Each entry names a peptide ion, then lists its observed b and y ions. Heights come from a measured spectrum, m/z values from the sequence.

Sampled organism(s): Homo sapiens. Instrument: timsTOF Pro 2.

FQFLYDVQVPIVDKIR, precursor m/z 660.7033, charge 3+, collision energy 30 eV
276.134  25 = b2;
416.298  74 = y3;
420.769  65 = y7²⁺;
423.203  25 = b3;
470.303  11 = y8²⁺;
531.325  100 = y4;
536.287  24 = b4;
583.866  58 = y10²⁺;
630.393  11 = y5;
641.380  41 = y11²⁺;
722.912  46 = y12²⁺;
743.477  11 = y6;
779.454  30 = y13²⁺;
814.377  24 = b6;
840.530  49 = y7;
852.988  50 = y14²⁺;
913.445  27 = b7;
939.599  27 = y8;
1067.657  52 = y9;
1166.726  12 = y10;
1281.753  26 = y11

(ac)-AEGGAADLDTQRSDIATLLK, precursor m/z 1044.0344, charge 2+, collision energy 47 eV
373.281  46 = y3;
428.178  54 = b5;
499.215  90 = b6;
860.509  92 = y8;
1144.668  44 = y10;
1314.592  100 = b13

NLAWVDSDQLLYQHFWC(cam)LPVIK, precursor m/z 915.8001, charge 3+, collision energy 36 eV
228.134  41 = b2;
299.171  40 = b3;
456.318  49 = y4;
458.260  15 = y7²⁺;
485.251  100 = b4;
569.402  7 = y5;
584.319  26 = b5;
600.323  36 = y9²⁺;
699.346  23 = b6;
745.884  17 = y11²⁺;
802.426  15 = y12²⁺;
858.968  27 = y13²⁺;
915.512  19 = y7;
922.998  33 = y14²⁺;
980.511  9 = y15²⁺;
1024.027  9 = y16²⁺;
1029.464  15 = b9;
1081.541  41 = y17²⁺;
1131.075  76 = y18²⁺;
1142.548  7 = b10;
1224.115  35 = y19²⁺;
1255.632  17 = b11;
1259.633  70 = y20²⁺;
1327.698  8 = y10

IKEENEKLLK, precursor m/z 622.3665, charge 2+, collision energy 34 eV
371.229  26 = b3;
614.314  100 = b5;
743.357  12 = b6;
744.461  28 = y6;
871.452  46 = b7;
873.504  24 = y7;
984.536  13 = b8;
1002.547  28 = y8;
1097.620  74 = b9

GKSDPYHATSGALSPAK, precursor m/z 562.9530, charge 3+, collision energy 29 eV
315.203  46 = y3;
388.183  22 = b4;
393.182  62 = b7²⁺;
402.235  38 = y4;
515.319  74 = y5;
520.280  49 = y11²⁺;
586.770  31 = b12²⁺;
601.812  32 = y12²⁺;
643.377  23 = y7;
648.299  48 = b6;
650.338  100 = y13²⁺;
730.409  53 = y8;
751.368  45 = y15²⁺;
831.457  11 = y9;
902.494  13 = y10;
1039.553  12 = y11

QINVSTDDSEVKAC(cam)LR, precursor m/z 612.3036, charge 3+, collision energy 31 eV
242.150  100 = b2;
438.242  19 = y7²⁺;
448.234  65 = y3;
481.758  24 = y8²⁺;
519.271  56 = y4;
539.271  31 = y9²⁺;
596.785  61 = y10²⁺;
643.341  11 = b6;
647.309  51 = y11²⁺;
647.366  52 = y5;
690.825  95 = y12²⁺;
740.359  47 = y13²⁺;
746.434  25 = y6;
797.380  60 = y14²⁺;
875.477  11 = y7;
962.509  13 = y8;
1077.536  21 = y9;
1192.563  44 = y10;
1293.610  32 = y11;
1380.642  10 = y12

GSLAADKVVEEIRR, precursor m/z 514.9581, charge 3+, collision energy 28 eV
329.182  4 = b4;
444.304  10 = y3;
450.767  20 = y7²⁺;
514.814  36 = y8²⁺;
572.328  24 = y9²⁺;
573.347  15 = y4;
607.846  76 = y10²⁺;
643.341  24 = b7;
643.365  100 = y11²⁺;
699.907  8 = y12²⁺;
702.389  10 = y5;
801.458  9 = y6;
900.526  10 = y7;
970.520  11 = b10

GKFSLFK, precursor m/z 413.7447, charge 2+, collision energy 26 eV
294.181  70 = y2;
333.192  59 = b3;
407.265  17 = y3;
494.297  93 = y4;
533.308  44 = b5;
641.366  100 = y5;
680.377  69 = b6

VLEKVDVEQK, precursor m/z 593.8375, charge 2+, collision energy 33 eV
404.214  42 = y3;
470.297  42 = b4;
503.282  42 = y4;
618.309  89 = y5;
684.393  100 = b6;
717.378  49 = y6;
783.461  18 = b7;
845.473  91 = y7;
912.504  18 = b8;
974.515  81 = y8

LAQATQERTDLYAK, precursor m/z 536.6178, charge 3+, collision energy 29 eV
313.187  19 = b3;
381.213  45 = y3;
494.297  33 = y4;
498.261  58 = y8²⁺;
500.265  100 = b9²⁺;
557.778  28 = b10²⁺;
562.291  54 = y9²⁺;
609.324  6 = y5;
612.815  48 = y10²⁺;
613.330  31 = b6;
648.333  60 = y11²⁺;
712.362  24 = y12²⁺;
731.370  17 = b13²⁺;
747.881  6 = y13²⁺;
866.473  18 = y7;
995.516  40 = y8;
1114.549  15 = b10;
1123.574  20 = y9;
1224.622  15 = y10;
1295.659  6 = y11

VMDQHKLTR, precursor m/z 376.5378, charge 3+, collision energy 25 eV
389.251  100 = y3;
474.202  78 = b4;
514.769  59 = y8²⁺;
517.346  37 = y4;
654.405  73 = y5;
897.490  38 = y7

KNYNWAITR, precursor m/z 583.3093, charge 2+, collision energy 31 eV
243.145  98 = b2;
389.251  100 = y3;
406.208  16 = b3;
646.367  19 = y5;
760.410  58 = y6;
777.368  17 = b6;
1037.516  61 = y8